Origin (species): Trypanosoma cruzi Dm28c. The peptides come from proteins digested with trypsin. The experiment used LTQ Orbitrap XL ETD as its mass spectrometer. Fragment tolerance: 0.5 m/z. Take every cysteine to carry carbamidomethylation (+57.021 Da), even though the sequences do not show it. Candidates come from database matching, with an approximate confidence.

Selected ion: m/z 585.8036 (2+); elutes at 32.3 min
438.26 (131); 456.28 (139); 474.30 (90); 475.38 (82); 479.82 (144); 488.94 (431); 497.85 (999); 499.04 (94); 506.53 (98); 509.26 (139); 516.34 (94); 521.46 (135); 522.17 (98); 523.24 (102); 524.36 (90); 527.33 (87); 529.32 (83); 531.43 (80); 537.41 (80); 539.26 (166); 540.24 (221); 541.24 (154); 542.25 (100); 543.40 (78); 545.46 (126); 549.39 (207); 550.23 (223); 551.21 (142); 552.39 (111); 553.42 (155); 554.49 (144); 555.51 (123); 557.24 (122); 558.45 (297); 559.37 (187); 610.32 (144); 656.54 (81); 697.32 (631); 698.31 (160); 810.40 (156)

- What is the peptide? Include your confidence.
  {"ASTTLSTYAQK": "99%"}

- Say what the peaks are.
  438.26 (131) ?; 456.28 (139) b5-H2O or y8^2; 474.30 (90) b5; 475.38 (82) ?; 479.82 (144) ?; 488.94 (431) ?; 497.85 (999) y9-H2O^2; 499.04 (94) ?; 506.53 (98) ?; 509.26 (139) y4; 516.34 (94) ?; 521.46 (135) ?; 522.17 (98) ?; 523.24 (102) ?; 524.36 (90) ?; 527.33 (87) ?; 529.32 (83) ?; 531.43 (80) ?; 537.41 (80) ?; 539.26 (166) ?; 540.24 (221) ?; 541.24 (154) ?; 542.25 (100) ?; 543.40 (78) ?; 545.46 (126) ?; 549.39 (207) ?; 550.23 (223) ?; 551.21 (142) ?; 552.39 (111) ?; 553.42 (155) ?; 554.49 (144) ?; 555.51 (123) ?; 557.24 (122) ?; 558.45 (297) ?; 559.37 (187) ?; 610.32 (144) y5; 656.54 (81) ?; 697.32 (631) y6; 698.31 (160) y6 M+1; 810.40 (156) y7